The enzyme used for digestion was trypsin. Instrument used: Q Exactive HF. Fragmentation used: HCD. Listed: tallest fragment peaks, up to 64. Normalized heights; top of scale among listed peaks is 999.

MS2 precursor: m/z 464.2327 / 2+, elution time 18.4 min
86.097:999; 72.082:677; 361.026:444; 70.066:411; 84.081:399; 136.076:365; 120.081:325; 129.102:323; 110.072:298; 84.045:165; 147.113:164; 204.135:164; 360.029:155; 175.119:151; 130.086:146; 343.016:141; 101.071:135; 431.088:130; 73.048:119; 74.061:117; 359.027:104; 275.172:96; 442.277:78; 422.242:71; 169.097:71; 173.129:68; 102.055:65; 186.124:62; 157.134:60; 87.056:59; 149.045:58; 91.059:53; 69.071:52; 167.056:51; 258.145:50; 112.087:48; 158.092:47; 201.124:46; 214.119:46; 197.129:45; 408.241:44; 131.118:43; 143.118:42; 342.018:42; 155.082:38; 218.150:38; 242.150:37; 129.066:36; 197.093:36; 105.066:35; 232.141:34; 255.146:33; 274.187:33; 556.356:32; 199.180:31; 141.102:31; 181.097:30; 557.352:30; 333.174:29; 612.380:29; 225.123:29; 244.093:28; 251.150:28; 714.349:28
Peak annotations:
mz,ion
147.113,y1 +K
204.135,y2 +G
275.172,y3 +A
422.242,y4 +F
714.349,y6 +EY
214.119,b2 +VN
129.102,y1-18
130.086,y1-17
258.145,y3-17
197.093,b2-17
186.124,a2
72.082,Imm-V
84.045,Imm-E-18
84.081,Imm-K-17
87.056,Imm-N
102.055,Imm-E
120.081,Imm-F
136.076,Imm-Y
Top hit: VNEYFAGK (high)
PTMs: none; Monoisotopic mass: 926.4498 Da; Backbone bonds with an ion: 5 of 7; Observed mass: 926.451 Da; Order not fixed by the main ion series: V1-N2, E3-Y4